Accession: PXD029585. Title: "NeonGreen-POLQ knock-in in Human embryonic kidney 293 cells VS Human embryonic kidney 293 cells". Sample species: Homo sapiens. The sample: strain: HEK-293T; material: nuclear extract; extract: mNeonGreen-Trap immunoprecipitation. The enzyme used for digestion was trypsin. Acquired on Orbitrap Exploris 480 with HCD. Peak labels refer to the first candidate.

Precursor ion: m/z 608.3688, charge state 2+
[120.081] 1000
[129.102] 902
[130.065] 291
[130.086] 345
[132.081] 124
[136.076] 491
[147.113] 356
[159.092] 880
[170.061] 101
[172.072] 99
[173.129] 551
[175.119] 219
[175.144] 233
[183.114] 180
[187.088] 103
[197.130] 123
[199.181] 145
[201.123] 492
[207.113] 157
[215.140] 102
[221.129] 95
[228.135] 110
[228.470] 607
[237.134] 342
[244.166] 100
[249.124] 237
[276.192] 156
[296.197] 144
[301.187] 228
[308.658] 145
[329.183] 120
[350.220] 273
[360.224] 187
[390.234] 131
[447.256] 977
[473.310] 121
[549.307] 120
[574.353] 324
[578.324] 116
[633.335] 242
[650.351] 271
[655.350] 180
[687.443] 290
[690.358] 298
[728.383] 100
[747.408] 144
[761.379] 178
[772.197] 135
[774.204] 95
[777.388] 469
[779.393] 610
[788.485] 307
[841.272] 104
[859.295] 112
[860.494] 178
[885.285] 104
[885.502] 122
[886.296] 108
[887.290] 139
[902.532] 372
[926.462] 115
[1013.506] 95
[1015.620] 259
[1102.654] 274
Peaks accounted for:
147.113 y1 +K
360.224 y3 +NV
473.310 y4 +L
574.353 y5 +T
687.443 y6 +L
788.485 y7 +T
902.532 y8 +N
1015.620 y9 +L
1102.654 y10 +S
201.123 b2 +IS
129.102 y1-H2O
130.086 y1-NH3
885.502 y8-NH3
183.114 b2-H2O
296.197 b3-H2O
173.129 a2
329.183 int LNT
Proposed sequence: ISLNTLTLNVK, 0.99
Precursor error: -0.3 ppm
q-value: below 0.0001
Protein's organism: Homo sapiens
Order not shown by the fragments: N9-V10
Likely interfering peptide: VHILDTESFETTFGPK, charge 3, m/z 607.64; its peaks: b2 237.134, y2 244.166, y3 301.187, b3 350.220, y5 549.307, y6 650.351, y7 779.393, y8 926.462